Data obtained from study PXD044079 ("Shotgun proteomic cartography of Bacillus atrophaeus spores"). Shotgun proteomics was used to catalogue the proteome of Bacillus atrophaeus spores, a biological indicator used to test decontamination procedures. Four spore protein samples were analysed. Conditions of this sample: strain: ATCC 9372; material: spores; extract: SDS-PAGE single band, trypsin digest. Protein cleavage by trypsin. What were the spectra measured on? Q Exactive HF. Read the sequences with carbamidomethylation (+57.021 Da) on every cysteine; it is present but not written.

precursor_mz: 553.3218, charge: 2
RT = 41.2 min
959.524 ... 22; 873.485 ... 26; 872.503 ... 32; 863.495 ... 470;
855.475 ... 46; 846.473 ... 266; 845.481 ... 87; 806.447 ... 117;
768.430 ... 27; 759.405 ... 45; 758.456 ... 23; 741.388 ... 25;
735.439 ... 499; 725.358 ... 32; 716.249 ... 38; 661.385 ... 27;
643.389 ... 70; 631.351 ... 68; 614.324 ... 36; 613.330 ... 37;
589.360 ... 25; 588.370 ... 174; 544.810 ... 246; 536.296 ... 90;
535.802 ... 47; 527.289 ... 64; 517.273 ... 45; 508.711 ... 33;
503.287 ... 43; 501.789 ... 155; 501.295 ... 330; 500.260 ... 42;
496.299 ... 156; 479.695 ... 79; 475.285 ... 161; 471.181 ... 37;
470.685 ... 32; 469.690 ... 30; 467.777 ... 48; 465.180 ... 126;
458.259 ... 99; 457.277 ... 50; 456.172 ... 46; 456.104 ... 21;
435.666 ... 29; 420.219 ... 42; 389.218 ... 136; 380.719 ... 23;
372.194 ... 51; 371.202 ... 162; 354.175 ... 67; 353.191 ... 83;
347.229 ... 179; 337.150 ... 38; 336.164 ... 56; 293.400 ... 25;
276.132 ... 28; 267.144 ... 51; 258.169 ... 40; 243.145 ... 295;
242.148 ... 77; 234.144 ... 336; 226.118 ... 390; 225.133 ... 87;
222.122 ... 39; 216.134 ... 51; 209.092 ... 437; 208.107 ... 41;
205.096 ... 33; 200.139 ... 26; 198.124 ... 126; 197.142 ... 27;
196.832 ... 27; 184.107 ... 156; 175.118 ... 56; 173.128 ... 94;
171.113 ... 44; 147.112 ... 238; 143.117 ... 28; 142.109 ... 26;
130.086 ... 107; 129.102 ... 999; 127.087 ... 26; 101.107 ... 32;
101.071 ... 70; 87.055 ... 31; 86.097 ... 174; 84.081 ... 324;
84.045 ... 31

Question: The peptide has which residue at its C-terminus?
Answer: That is lysine (K).

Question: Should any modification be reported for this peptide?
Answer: No, none to report.

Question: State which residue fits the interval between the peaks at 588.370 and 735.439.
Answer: For a gap of 147.069, the match is phenylalanine (F), with residue mass 147.068.

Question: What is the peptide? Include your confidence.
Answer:
- NKQFIQLSK, probability 99%

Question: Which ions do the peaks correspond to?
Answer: {"129.102": "y1-18", "735.439": "y6", "863.495": "y7", "226.118": "b2-17", "234.144": "y2", "84.081": "immonium K-17", "243.145": "b2", "846.473": "y7-17", "544.810": "precursor-17^2", "147.112": "y1", "347.229": "y3", "86.097": "immonium L/I", "588.370": "y5", "371.202": "b3", "475.285": "y4", "496.299": "y8^2", "389.218": "int(QFI)", "130.086": "y1-17", "458.259": "y4-17", "225.133": "b2-18", "845.481": "y7-18", "353.191": "b3-18", "242.148": "int(IQ)", "101.071": "immonium Q", "631.351": "b5", "354.175": "b3-17", "216.134": "y2-18", "457.277": "y4-18", "855.475": "b7-17", "517.273": "int(QFIQ)", "759.405": "b6", "500.260": "b4-18", "614.324": "b5-17", "101.107": "immonium K", "872.503": "b7", "84.045": "immonium Q-17", "87.055": "a1", "276.132": "int(QF)", "959.524": "b8"}

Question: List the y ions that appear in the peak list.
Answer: y1, y2, y3, y4, y5, y6, y7 and y8.

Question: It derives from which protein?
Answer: Acyl-CoA dehydrogenase (BATR1942_02810, A0ABM5LUK9), residues 434 to 442.

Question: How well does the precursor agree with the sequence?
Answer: The mass error is -0.1 ppm, as the calculated m/z is 553.3218.

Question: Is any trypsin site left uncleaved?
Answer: Number missed: 1, directly after K2.